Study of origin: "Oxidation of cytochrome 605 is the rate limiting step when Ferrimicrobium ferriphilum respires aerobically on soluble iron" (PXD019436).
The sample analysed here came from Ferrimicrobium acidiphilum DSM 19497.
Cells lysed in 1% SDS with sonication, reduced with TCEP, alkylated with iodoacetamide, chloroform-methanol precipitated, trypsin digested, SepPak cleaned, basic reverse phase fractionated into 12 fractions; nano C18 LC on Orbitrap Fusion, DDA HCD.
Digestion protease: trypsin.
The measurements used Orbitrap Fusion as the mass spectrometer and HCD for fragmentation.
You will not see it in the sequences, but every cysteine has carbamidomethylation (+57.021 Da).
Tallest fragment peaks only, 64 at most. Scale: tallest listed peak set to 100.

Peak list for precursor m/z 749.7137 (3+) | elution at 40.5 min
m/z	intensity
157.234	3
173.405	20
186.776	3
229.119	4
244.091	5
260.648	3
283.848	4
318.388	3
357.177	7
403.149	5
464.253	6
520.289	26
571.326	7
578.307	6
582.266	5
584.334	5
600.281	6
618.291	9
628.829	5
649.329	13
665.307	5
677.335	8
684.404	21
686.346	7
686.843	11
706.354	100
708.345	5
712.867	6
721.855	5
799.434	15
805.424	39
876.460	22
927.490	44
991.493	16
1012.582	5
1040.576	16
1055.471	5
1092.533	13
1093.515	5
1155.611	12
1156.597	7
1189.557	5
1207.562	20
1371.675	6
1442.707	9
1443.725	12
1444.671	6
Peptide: SLRDVIDQIDTDAVGEPTFR (99%)
Mods: none | Molecular formula: C96H155N27O35 | Theoretical neutral mass: 2246.1179 Da | Precursor mass error: +0.6 ppm | Intensity explained: 82% | Bonds covered: 12 of 19
Explained peaks:
internal-ID 229.12
internal-DQ 244.09
y4++ 260.65
internal-IDQ 357.18
internal-DTDA 403.15
b8++ 464.25
y4 520.29
b5 571.33
b10++ 578.31
b11++ 628.83
y5 649.33
b12-H2O++ 677.34
b6 684.40
b12++ 686.35
b12++ isotope 686.84
y6 706.35
b13-H2O++ 712.87
b13++ 721.86
b7 799.43
y7 805.42
y8 876.46
b8 927.49
y9 991.49
a9 1012.58
b9 1040.58
y10 1092.53
b10 1155.61
y11-H2O 1189.56
y11 1207.56
b12 1371.68
b13 1442.71